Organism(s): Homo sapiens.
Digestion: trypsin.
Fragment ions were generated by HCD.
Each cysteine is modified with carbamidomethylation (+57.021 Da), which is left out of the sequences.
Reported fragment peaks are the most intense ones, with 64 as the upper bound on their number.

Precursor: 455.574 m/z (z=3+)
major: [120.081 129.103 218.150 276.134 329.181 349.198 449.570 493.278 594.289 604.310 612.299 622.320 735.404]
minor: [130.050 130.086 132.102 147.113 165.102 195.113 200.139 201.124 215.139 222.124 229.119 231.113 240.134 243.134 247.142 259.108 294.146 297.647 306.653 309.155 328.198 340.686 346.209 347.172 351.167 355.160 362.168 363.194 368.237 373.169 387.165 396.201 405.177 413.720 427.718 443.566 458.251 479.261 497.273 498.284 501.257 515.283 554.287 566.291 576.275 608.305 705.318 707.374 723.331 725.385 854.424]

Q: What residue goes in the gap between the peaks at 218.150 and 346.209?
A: With a residue mass of 128.059, glutamine (Q) matches the gap of 128.059.

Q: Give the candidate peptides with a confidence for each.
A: EKKEDLEFQAK
Est. probability: 99%
Also possible: none

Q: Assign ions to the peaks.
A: 147.113 (y1 +K), 218.150 (y2 +A), 346.209 (y3 +Q), 493.278 (y4 +F), 247.142 (y4++), 622.320 (y5 +E), 735.404 (y6 +L), 554.287 (y9++ +KED), 515.283 (b4), 129.103 (y1-H2O), 130.086 (y1-NH3), 200.139 (y2-H2O), 201.124 (y2-NH3), 328.198 (y3-H2O), 329.181 (y3-NH3), 604.310 (y5-H2O), 240.134 (b2-H2O), 497.273 (b4-H2O), 612.299 (b5-H2O), 306.653 (b5-H2O++), 725.385 (b6-H2O), 363.194 (b6-H2O++), 854.424 (b7-H2O), 427.718 (b7-H2O++), 449.570 (p-H2O+++), 215.139 (int LE-CO), 229.119 (int DL), 243.134 (int LE), 276.134 (int FQ), 347.172 (int FQA), 355.160 (int KED-H2O), 373.169 (int KED), 387.165 (int EFQ-H2O), 405.177 (int EFQ), 120.081 (Imm-F)

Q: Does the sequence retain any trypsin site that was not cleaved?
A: 2 missed: after K2 and K3.